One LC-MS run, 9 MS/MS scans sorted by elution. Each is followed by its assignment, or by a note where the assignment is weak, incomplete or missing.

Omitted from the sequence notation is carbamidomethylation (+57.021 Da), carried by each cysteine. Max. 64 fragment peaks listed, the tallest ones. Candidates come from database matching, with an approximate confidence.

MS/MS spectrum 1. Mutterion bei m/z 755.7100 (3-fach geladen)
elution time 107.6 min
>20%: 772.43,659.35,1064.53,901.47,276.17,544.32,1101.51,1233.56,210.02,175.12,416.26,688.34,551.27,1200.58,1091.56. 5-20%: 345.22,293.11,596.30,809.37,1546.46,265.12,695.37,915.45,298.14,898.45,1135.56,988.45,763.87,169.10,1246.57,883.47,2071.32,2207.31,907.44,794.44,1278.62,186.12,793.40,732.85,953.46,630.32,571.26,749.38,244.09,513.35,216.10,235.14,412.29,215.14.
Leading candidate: IGKIEMNEADVYEIDQAGLR isolated at M+1, 0.99
Theoretical neutral mass: 2263.1154 Da; Cleavages seen: 12 of 19
Assignments: 175.12 = y1; 186.12 = internal-GK; 216.10 = internal-NE-CO; 244.09 = internal-NE; 265.12 = internal-YE-CO; 293.11 = internal-YE; 345.22 = y3; 412.29 = b4; 416.26 = y4; 544.32 = y5; 551.27 = b10 2+; 659.35 = y6; 749.38 = precursor-H2O 3+; 772.43 = y7; 883.47 = y8-H2O; 898.45 = b8-NH3; 901.47 = y8; 915.45 = b8; 1064.53 = y9; 1101.51 = b10; 1200.58 = b11; 1278.62 = y11

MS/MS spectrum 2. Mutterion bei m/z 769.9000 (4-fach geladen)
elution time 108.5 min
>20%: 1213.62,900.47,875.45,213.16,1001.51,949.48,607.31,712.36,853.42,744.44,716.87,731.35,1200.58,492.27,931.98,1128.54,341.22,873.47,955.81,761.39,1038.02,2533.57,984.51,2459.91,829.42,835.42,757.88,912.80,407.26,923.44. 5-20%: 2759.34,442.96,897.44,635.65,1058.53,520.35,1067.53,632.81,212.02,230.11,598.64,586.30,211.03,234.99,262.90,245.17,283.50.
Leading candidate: VIQTIQKDVEQHGICLPDQESHLFLK isolated at M+1, 0.90
Theoretical neutral mass: 3074.5859 Da; Cleavages seen: 10 of 25
Assignments: 213.16 = b2; 341.22 = b3; 407.26 = y3; 492.27 = y8-H2O 2+; 520.35 = y4; 598.64 = y15 3+; 607.31 = y10 2+; 744.44 = y6; 873.47 = y7; 875.45 = b15 2+; 897.44 = y15 2+; 931.98 = b16 2+; 984.51 = y8-NH3; 1038.02 = b18 2+; 1213.62 = y10

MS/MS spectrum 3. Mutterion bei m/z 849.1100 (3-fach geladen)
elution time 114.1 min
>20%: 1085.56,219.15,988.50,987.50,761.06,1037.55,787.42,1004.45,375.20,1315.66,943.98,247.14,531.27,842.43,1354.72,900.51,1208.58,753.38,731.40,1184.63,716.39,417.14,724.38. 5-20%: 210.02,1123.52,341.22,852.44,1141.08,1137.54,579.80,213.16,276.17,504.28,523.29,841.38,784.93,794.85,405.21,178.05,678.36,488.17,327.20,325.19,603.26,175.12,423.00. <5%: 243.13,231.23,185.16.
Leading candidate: FVQPVSGFDNVAVFHIAGKPMQR isolated at M+1, 0.99
Theoretical neutral mass: 2543.3107 Da; Cleavages seen: 12 of 22
Assignments: 175.12 = y1; 219.15 = a2; 247.14 = b2; 325.19 = internal-VQP; 375.20 = b3; 531.27 = y4; 716.39 = y6; 787.42 = y7; 900.51 = y8; 943.98 = y17 2+; 987.50 = y18 2+; 1037.55 = y9; 1085.56 = y20 2+; 1141.08 = y21-NH3 2+; 1184.63 = y10; 1354.72 = y12

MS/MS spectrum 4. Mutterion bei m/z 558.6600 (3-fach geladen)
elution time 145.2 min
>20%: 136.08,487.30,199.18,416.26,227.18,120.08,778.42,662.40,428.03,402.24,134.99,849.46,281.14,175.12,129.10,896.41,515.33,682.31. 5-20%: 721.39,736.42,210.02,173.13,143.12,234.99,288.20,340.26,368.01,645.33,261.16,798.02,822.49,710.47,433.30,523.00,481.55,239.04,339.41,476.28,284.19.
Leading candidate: LLLIGAATAAGYAAGALR isolated at M+1, 0.99
Theoretical neutral mass: 1671.9672 Da; Cleavages seen: 9 of 17
Assignments: 136.08 = immonium Y; 175.12 = y1; 199.18 = a2; 227.18 = b2; 284.19 = internal-LIG; 288.20 = y2; 340.26 = b3; 416.26 = y4; 487.30 = y5; 721.39 = y7; 778.42 = y8; 849.46 = y9

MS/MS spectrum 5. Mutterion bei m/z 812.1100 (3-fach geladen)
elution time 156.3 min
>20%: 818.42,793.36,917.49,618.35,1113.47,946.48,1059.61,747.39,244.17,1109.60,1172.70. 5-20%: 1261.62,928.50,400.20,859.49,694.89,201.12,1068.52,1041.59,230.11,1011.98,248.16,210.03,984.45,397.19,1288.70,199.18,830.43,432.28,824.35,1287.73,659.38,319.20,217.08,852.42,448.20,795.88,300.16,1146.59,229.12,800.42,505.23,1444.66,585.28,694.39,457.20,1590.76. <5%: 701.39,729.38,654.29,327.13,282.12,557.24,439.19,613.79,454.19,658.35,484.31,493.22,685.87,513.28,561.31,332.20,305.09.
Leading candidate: KILFDELSLLDTQVAEGELATK isolated at M+1, 0.99
Theoretical neutral mass: 2432.3050 Da; Cleavages seen: 12 of 21
Assignments: 201.12 = internal-LS; 217.08 = internal-DT; 229.12 = internal-LD; 230.11 = internal-TQ; 248.16 = y2; 300.16 = internal-VAE; 319.20 = y3; 432.28 = y4; 505.23 = internal-LFDE; 618.35 = y6; 685.87 = b12-H2O 2+; 694.89 = b12 2+; 729.38 = b6-NH3; 747.39 = y7; 800.42 = y8-H2O; 818.42 = y8; 859.49 = b7; 917.49 = y9; 928.50 = b8-H2O; 1041.59 = b9-H2O; 1059.61 = b9; 1146.59 = y11; 1172.70 = b10; 1261.62 = y12; 1287.73 = b11

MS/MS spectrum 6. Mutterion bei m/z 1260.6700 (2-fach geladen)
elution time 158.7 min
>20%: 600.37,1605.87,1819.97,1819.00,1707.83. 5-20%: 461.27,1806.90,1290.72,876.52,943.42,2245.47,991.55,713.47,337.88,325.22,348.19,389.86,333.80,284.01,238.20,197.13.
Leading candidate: WSLQSVNVSDISLVDYIPVKEK isolated at M+1, 0.60; WSLQSVN(+0.98)VSDISLVDYIPVKEK, 0.25; WSLQ(+0.98)SVNVSDISLVDYIPVKEK, 0.05
The extra dalton could be deamidation or an isotope peak.
Assignments, taking the likeliest candidate: 197.13 = internal-PV; 325.22 = internal-PVK; 600.37 = y5; 713.47 = y6; 876.52 = y7; 991.55 = y8; 1290.72 = y11; 1605.87 = y14; 1806.90 = b16; 1819.00 = y16

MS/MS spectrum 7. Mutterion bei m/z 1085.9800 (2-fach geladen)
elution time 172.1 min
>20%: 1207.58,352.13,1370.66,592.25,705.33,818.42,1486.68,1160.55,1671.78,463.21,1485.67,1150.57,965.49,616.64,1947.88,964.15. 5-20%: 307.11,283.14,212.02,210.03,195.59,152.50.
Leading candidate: GMYFWDYGNAFLLECQR isolated at M+1, 0.99
Theoretical neutral mass: 2168.9448 Da; Cleavages seen: 11 of 16
Assignments: 352.13 = b3; 463.21 = y3; 592.25 = y4; 705.33 = y5; 818.42 = y6; 965.49 = y7; 1150.57 = y9; 1207.58 = y10; 1370.66 = y11; 1485.67 = y12; 1486.68 = y12 iso1; 1671.78 = y13

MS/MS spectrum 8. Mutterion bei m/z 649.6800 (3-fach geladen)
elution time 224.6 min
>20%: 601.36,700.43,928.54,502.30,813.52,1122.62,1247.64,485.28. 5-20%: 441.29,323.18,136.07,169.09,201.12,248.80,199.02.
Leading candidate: FFGDFSAFVDLVVQNIK isolated at M+1, 0.90
Theoretical neutral mass: 1944.9985 Da; Cleavages seen: 5 of 16
Assignments: 502.30 = y4; 601.36 = y5; 700.43 = y6; 813.52 = y7; 928.54 = y8

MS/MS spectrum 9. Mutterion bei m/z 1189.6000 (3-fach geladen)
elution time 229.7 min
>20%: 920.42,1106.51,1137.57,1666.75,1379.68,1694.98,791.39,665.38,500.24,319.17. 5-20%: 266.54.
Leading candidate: VYIDDGLISLIVEELQTDAVICSVENGGMLGSR isolated at M+1, 0.55
Assignments: 319.17 = y3; 500.24 = internal-EELQ; 791.39 = y8; 920.42 = y9; 1106.51 = y11

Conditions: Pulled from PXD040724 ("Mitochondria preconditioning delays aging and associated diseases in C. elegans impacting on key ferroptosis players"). Organism: Caenorhabditis elegans. Sample details: material: whole worms; extract: tryptic digest of worm lysate. Proteolysis: trypsin. Data acquired on Q Exactive.